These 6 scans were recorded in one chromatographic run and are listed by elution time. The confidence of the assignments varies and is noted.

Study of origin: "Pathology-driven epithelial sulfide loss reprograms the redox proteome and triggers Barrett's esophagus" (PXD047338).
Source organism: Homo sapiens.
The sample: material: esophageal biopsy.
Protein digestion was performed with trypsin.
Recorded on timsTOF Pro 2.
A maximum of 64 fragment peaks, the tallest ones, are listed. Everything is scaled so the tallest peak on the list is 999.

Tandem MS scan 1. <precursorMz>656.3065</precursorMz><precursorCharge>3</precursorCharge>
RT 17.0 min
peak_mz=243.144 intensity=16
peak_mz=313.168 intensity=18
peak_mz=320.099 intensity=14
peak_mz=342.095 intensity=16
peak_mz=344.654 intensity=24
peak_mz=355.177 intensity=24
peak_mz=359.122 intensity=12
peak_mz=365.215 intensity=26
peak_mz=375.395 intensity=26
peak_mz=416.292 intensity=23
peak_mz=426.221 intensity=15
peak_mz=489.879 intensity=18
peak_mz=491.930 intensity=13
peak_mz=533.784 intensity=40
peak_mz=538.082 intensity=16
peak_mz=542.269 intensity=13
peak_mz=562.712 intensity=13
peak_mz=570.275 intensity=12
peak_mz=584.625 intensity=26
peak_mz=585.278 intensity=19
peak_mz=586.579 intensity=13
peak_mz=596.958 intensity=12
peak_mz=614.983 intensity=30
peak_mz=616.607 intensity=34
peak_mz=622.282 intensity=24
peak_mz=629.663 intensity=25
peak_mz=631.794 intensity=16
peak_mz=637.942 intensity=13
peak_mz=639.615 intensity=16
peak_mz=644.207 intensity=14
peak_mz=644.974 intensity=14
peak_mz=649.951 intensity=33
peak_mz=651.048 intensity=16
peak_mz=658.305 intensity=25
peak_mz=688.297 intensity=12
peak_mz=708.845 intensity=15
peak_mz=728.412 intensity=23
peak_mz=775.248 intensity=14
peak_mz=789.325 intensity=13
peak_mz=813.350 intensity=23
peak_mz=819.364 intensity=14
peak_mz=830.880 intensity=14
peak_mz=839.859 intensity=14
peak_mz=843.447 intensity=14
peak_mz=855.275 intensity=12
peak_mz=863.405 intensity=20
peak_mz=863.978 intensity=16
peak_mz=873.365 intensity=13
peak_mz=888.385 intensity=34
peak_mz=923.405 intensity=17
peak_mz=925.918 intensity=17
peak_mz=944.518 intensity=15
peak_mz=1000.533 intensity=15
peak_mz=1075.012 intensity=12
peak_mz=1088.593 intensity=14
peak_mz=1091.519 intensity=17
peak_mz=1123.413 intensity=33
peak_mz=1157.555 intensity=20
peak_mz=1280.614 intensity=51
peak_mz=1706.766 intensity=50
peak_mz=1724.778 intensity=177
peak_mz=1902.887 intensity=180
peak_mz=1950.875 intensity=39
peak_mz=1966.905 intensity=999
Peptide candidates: unassigned

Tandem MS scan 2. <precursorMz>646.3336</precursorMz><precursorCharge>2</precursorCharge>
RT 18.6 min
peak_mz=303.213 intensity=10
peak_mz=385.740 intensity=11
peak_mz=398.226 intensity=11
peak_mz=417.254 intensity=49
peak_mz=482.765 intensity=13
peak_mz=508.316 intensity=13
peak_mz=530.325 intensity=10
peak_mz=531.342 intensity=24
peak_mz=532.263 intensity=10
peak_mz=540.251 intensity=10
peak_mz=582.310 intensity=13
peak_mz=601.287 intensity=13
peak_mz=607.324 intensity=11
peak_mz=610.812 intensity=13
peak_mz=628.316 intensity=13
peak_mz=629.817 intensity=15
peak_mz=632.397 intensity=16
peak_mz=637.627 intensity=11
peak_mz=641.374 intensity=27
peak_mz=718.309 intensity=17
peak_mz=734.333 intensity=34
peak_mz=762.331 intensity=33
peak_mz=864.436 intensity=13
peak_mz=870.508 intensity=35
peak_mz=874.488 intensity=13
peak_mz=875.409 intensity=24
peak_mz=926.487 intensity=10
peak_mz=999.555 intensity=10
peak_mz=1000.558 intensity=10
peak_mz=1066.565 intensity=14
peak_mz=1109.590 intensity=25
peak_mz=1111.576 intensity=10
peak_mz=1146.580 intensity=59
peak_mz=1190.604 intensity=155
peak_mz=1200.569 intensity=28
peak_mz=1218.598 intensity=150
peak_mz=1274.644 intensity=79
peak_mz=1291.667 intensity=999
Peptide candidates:
1. TKYEEE[Dehydrated]INKR | very low
2. TKYEE[Dehydrated]EINKR | very low
3. TKYE[Dehydrated]EEINKR | very low
Fragment matches, assuming the first:
- 303.213: y2
- 417.254: y3
- 641.374: y5
- 734.333: a6
- 762.331: b6
- 875.409: b7
- 1190.604: y9

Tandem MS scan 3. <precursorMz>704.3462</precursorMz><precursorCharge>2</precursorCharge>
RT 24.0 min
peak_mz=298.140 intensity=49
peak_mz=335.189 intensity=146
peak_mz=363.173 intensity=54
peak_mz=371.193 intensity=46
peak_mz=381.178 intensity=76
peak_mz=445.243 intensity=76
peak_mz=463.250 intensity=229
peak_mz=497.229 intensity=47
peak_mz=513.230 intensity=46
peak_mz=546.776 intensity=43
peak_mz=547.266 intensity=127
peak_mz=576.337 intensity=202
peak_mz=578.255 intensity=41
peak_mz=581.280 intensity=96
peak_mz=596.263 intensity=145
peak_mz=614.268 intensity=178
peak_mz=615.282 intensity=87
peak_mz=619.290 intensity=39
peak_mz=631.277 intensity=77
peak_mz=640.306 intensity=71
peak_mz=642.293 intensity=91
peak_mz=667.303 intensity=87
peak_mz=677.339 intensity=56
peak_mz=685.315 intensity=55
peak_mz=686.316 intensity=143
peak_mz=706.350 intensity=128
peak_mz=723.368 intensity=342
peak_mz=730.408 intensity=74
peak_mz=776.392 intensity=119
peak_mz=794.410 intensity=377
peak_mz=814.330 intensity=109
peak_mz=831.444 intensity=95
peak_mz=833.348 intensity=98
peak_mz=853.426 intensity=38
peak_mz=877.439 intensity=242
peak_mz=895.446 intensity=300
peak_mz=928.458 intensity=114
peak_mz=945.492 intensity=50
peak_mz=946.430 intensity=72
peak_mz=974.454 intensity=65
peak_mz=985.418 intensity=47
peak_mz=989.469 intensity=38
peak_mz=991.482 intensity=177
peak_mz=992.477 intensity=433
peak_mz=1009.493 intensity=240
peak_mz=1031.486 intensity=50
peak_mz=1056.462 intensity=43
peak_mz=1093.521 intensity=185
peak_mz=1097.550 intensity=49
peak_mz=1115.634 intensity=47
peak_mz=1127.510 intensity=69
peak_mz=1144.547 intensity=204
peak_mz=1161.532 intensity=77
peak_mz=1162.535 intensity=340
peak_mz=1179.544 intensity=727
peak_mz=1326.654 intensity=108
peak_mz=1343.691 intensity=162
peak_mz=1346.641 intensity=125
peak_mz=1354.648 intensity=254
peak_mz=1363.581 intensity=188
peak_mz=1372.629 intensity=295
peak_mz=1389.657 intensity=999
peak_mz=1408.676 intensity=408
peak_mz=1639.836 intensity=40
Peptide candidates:
1. EVST[Dehydrated]NTAM[Oxidation]IQTSK | low
2. EVS[Dehydrated]TNTAM[Oxidation]IQTSK | very low
3. EVSTNT[Dehydrated]AM[Oxidation]IQTSK | very low
Taxon: Homo sapiens
Fragment matches, assuming the first:
- 298.140: b3-H2O
- 335.189: y3
- 381.178: b4-H2O
- 445.243: y4-H2O
- 463.250: y4
- 513.230: b5
- 546.776: y10²⁺
- 576.337: y5
- 581.280: y11-H2O²⁺
- 596.263: b6-H2O
- 614.268: b6
- 667.303: b7-H2O
- 685.315: b7
- 706.350: y6-NH3
- 723.368: y6
- 730.408: y7-CH4SO
- 776.392: y7-H2O
- 794.410: y7
- 814.330: b8-H2O
- 877.439: y8-H2O
- 895.446: y8
- 945.492: y9-CH4SO
- 991.482: y9-H2O
- 992.477: y9-NH3
- 1009.493: y9
- 1056.462: b10-NH3
- 1162.535: y11-NH3
- 1179.544: y11

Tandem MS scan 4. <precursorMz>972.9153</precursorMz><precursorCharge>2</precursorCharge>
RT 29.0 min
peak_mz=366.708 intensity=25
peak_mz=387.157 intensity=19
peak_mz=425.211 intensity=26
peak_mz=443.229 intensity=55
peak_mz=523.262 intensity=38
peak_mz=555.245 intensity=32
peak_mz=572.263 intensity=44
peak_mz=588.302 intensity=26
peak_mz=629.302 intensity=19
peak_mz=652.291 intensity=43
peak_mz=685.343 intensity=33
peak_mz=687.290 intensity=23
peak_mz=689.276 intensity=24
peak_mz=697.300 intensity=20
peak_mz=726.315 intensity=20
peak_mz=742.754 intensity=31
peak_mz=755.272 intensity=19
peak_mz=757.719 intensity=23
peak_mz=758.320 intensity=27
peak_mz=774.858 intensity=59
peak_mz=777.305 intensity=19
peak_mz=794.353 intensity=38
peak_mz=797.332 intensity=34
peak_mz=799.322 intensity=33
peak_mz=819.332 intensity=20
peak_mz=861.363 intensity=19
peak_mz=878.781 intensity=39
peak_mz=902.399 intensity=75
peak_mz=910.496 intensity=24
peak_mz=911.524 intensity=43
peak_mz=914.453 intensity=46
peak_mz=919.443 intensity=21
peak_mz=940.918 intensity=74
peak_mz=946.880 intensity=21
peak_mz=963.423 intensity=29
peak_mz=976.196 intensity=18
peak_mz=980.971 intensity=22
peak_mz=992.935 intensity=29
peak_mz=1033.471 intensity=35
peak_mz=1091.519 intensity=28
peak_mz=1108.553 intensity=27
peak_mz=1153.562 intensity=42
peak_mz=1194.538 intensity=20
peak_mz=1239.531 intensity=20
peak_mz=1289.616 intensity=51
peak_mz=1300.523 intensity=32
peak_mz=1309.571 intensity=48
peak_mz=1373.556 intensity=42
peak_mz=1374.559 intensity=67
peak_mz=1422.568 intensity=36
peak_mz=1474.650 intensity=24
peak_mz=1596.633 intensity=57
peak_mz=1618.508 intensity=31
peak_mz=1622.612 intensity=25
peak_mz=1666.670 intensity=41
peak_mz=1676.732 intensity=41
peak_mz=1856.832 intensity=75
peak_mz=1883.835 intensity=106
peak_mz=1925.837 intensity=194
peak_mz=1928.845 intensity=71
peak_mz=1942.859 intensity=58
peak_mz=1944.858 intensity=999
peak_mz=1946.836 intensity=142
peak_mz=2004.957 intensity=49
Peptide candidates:
1. AAQTAEDAM[Dioxidation]QIMEQM[Oxidation]TK | very low
2. AAQTAEDAMQIM[Dioxidation]EQM[Oxidation]TK | very low
Fragment matches, assuming the first:
- 425.211: b5-H2O
- 443.229: b5
- 523.262: y4
- 555.245: b6-NH3
- 572.263: b6
- 652.291: y5
- 687.290: b7
- 758.320: b8
- 940.918: parent-CH4SO²⁺
- 1194.538: y10-CH4SO
- 1309.571: y11-CH4SO
- 1373.556: y11
- 1374.559: y11 isotope
- 1422.568: b13

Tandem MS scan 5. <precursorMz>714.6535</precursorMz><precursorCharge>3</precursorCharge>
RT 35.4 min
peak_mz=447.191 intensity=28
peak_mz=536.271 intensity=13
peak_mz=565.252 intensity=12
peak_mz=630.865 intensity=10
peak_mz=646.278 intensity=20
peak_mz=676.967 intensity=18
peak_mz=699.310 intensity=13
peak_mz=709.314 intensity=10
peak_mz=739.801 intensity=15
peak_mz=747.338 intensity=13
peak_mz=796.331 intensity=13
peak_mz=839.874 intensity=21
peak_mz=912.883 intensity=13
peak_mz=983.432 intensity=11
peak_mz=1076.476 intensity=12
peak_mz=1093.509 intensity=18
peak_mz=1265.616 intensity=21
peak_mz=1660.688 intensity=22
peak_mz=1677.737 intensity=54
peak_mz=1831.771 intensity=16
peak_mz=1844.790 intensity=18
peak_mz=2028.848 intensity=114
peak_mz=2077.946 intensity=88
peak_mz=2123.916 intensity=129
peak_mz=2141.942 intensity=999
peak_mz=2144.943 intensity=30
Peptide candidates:
1. LGEM[Oxidation]W[Oxidation]NNTAADDKQPYEK | low
Fragment matches:
- 447.191: b4
- 536.271: y4
- 699.310: b6-CH4SO
- 739.801: b13²⁺
- 747.338: y13²⁺
- 839.874: y14-NH3²⁺
- 912.883: y15-H2O²⁺
- 1076.476: y9-NH3
- 1093.509: y9
- 1265.616: y11
- 1677.737: y14-H2O
- 2028.848: y17
- 2141.942: parent

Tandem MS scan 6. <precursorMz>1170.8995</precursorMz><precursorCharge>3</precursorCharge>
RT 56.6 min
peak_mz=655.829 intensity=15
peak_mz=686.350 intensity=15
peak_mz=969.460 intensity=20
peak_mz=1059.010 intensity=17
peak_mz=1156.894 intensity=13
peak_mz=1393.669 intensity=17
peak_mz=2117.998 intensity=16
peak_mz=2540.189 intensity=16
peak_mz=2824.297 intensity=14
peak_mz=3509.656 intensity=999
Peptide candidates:
1. VGEAWQERPGAPRGGQ[Deamidated]GDPAVPAQQPADPSTPER selected as M+1 | very low
2. VGEAWQ[Deamidated]ERPGAPRGGQGDPAVPAQQPADPSTPER selected as M+1 | very low
3. VGEAWQERPGAPRGGQGDPAVPAQQPADPSTPER selected as M+2 | very low
Fragment matches, assuming the first:
- 686.350: y6
- 969.460: y9
- 1059.010: b21²⁺
- 1393.669: y13
- 2824.297: b28
- 3509.656: parent